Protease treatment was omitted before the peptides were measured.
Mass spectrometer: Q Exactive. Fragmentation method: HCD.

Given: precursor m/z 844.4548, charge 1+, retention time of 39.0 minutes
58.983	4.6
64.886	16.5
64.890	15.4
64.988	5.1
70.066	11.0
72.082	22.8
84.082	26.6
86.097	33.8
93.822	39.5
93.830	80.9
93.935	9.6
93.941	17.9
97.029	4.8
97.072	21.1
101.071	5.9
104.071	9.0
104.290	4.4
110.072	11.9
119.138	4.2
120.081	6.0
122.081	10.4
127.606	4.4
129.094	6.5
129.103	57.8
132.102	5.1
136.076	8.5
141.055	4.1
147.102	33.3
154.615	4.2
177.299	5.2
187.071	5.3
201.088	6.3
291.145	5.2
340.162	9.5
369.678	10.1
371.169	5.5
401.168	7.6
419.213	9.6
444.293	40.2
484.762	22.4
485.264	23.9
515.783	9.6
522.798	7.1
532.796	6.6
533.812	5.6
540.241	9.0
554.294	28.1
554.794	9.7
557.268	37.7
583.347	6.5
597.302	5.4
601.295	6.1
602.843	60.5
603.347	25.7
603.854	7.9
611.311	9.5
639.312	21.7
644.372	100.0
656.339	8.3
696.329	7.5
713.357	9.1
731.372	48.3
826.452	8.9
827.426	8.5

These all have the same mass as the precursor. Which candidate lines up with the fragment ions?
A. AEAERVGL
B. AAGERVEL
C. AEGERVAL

AEAERVGL, choice A. The b and y ion matches total 8 for A, 2 for B and 4 for C.

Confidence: 98%
Ions assigned:
* 72.082 = V immonium
* 86.097 = L/I immonium
* 132.102 = y1
* 201.088 = b2
* 401.168 = b4
* 444.293 = y4
* 540.241 = b5-NH3
* 557.268 = b5
* 639.312 = b6-NH3
* 644.372 = y6
* 656.339 = b6
* 696.329 = b7-NH3
* 713.357 = b7
* 827.426 = precursor-NH3